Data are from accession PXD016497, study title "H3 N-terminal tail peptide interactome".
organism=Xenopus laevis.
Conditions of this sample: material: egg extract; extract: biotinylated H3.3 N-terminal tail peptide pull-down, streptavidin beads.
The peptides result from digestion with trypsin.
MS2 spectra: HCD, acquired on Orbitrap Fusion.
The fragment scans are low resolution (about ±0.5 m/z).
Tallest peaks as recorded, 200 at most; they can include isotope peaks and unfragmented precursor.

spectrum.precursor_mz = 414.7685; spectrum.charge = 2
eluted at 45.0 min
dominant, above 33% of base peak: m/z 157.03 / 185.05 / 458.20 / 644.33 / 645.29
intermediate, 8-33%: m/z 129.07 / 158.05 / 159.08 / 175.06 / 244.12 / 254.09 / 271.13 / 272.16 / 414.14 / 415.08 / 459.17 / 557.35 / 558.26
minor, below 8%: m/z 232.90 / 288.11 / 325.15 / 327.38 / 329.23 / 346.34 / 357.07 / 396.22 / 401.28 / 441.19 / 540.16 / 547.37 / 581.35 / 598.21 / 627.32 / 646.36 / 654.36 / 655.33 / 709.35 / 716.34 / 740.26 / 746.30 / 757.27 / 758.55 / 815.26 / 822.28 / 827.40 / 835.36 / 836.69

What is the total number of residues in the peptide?
A total of 8 residues.

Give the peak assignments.
175.06 y1, 288.11 y2, 401.28 y3, 458.20 y4, 557.35 y5, 644.33 y6, 185.05 b2, 272.16 b3, 654.36 b7, 271.13 y2-NH3, 441.19 y4-NH3, 627.32 y6-NH3, 254.09 b3-H2O, 244.12 a3, 157.03 a2 or y1-H2O, 459.17 y4 13C, 558.26 y5 13C

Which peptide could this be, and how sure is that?
ALSVGLLR, secure

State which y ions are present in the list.
y1, y2, y3, y4, y5 and y6.

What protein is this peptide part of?
26S proteasome non-ATPase regulatory subunit 13 (psmd13.S, Q66IX2), residues 316 to 323; it is shared, with other genes numbering 1.

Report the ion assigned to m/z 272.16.
What appears at m/z 272.16 is b3, namely the first 3 residues (ALS), charge 1+.

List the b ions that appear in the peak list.
b2, b3 and b7.